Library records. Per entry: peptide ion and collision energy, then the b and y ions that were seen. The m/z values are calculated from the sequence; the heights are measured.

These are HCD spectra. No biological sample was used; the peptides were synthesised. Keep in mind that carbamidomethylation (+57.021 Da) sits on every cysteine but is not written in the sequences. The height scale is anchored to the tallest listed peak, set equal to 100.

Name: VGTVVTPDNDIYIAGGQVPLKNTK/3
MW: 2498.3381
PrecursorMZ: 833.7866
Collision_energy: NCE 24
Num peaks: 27
147.113 3 y1
157.097 2 b2
258.145 17 b3
357.213 21 b4
362.203 2 y3
456.282 10 b5
490.298 1 y4
521.306 6 y10++
556.825 1 y11++
557.329 6 b6
613.367 1 y12++
700.435 11 y6
865.975 9 y16++
923.489 6 y17++
972.015 100 y18++
984.584 1 y9
998.479 2 b10
1022.539 95 y19++
1041.605 5 y10
1072.073 65 y20++
1112.642 4 y11
1121.608 6 y21++
1172.131 2 y22++
1200.642 1 y23++
1225.726 3 y12
1274.626 2 b12
1388.790 2 y13

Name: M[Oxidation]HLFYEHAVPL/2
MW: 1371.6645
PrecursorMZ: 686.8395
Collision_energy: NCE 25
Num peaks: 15
229.155 100 y2
285.102 7 b2
328.223 3 y3
398.186 5 b3
487.713 14 b7++
523.232 44 b8++
572.766 42 b9++
621.292 1 b10++
708.317 2 b5
837.360 3 b6
974.419 2 b7
975.493 1 y8
1045.456 10 b8
1088.578 3 y9
1144.524 56 b9

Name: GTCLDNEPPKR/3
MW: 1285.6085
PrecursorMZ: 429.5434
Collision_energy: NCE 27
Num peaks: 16
159.076 27 b2
175.119 16 y1
249.163 34 y4++
303.214 2 y2
319.107 5 b3
370.706 17 y6++
400.267 23 y3
428.220 63 y7++
484.762 56 y8++
497.319 100 y4
556.756 7 b10++
564.777 72 y9++
626.362 10 y5
740.405 13 y6
855.432 29 y7
968.516 2 y8

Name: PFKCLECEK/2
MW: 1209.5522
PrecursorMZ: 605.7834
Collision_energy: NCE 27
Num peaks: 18
147.113 17 y1
245.128 57 b2
373.223 23 b3
436.186 30 y3
468.209 2 b7++
483.723 75 y7++
532.731 8 b8++
533.254 14 b4
557.257 77 y8++
565.229 22 y4
646.338 9 b5
678.313 27 y5
775.381 13 b6
838.343 100 y6
935.411 5 b7
966.438 95 y7
1064.454 12 b8
1113.507 30 y8

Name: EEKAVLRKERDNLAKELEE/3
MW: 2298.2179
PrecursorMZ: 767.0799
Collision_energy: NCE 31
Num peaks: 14
148.060 36 y1
259.092 100 b2
277.103 27 y2
647.325 9 y5
677.875 27 b11++
734.897 18 b12++
826.478 18 b7
826.958 27 b14++
891.005 64 b15++
955.526 82 b16++
957.026 27 y16++
1012.068 45 b17++
1021.074 18 y17++
1076.590 9 b18++

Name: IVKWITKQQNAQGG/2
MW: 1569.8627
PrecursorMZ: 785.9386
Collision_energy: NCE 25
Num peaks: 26
213.160 10 b2
261.119 23 y3
332.156 8 y4
341.255 21 b3
446.199 6 y5
527.334 38 b4
574.258 8 y6
620.364 10 b10++
640.418 23 b5
655.883 17 b11++
679.862 100 y12++
702.317 9 y7
719.912 70 b12++
729.397 11 y13++
741.466 12 b6
748.423 17 b13++
830.411 16 y8
869.561 11 b7
931.459 50 y9
997.619 8 b8
1044.543 36 y10
1125.678 18 b9
1230.623 52 y11
1239.721 16 b10
1310.758 20 b11
1358.718 9 y12

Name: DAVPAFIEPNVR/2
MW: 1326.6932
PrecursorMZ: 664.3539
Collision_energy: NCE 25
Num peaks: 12
187.071 9 b2
286.140 6 b3
437.743 1 y7++
485.283 7 y4
521.788 100 y9++
571.322 5 y10++
601.298 1 b6
614.326 8 y5
727.410 9 y6
874.478 12 y7
945.515 5 y8
1042.568 31 y9

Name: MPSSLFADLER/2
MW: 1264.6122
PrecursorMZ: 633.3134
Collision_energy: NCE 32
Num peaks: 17
175.119 19 y1
229.101 16 b2
304.162 4 y2
316.133 20 b3
375.693 2 y6++
403.165 7 b4
417.246 36 y3
516.249 5 b5
532.273 20 y4
567.793 56 y10++
603.310 52 y5
750.378 100 y6
849.381 2 b8
863.462 30 y7
950.494 50 y8
1037.526 90 y9
1134.579 41 y10

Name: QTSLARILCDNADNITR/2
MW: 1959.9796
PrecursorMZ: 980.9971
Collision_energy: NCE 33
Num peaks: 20
175.119 32 y1
230.114 4 b2
276.167 9 y2
317.146 3 b3
389.251 3 y3
503.294 100 y4
618.321 2 y5
657.368 4 b6
689.358 4 y6
730.867 2 y12++
803.401 69 y7
883.536 6 b8
918.428 9 y8
1043.567 2 b9
1078.458 14 y9
1158.594 61 b10
1191.542 17 y10
1304.626 11 y11
1343.674 3 b12
1458.701 35 b13

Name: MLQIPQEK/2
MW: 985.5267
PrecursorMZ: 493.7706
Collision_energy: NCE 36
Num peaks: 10
147.113 9 y1
245.132 13 b2
251.137 4 y4++
276.155 13 y2
373.190 11 b3
404.214 5 y3
501.267 100 y4
614.351 15 y5
742.409 6 y6
855.493 4 y7

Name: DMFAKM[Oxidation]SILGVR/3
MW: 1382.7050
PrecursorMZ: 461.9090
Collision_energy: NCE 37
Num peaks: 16
175.119 31 y1
247.075 18 b2
274.187 5 y2
331.209 55 y3
394.143 8 b3
444.293 100 y4
460.273 8 y8++
465.180 5 b4
495.792 4 y9++
557.377 12 y5
569.326 3 y10++
644.409 37 y6
740.311 2 b6
791.444 14 y7
827.343 3 b7
919.539 2 y8

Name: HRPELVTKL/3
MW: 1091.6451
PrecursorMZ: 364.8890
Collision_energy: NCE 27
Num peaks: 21
132.102 99 y1
147.587 22 b2++
230.660 2 y4++
260.197 16 y2
260.635 39 b4++
294.167 35 b2
317.177 64 b5++
361.245 16 y3
366.711 100 b6++
400.250 10 y7++
417.235 73 b7++
460.313 14 y4
478.300 13 y8++
481.283 24 b8++
520.263 27 b4
573.397 4 y5
633.347 70 b5
702.440 1 y6
732.415 77 b6
799.492 2 y7
833.463 28 b7

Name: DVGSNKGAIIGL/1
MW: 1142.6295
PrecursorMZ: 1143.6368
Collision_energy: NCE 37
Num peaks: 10
215.103 54 b2
272.124 42 b3
359.156 24 b4
473.199 18 b5
601.294 23 b6
658.315 70 b7
671.445 11 y7
729.353 100 b8
842.437 22 b9
955.521 5 b10

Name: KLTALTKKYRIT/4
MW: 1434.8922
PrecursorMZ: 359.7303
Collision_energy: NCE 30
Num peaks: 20
120.066 15 y1
207.639 7 b4++
242.186 13 b2
340.708 8 y5++
341.550 3 y8+++
343.234 15 b3
389.251 12 y3
401.924 2 b10+++
404.756 42 y6++
414.271 20 b4
455.279 60 y7++
511.821 23 y8++
524.332 3 b9++
527.355 3 b5
547.340 25 y9++
552.314 63 y4
597.864 20 y10++
680.409 100 y5
808.504 20 y6
909.552 7 y7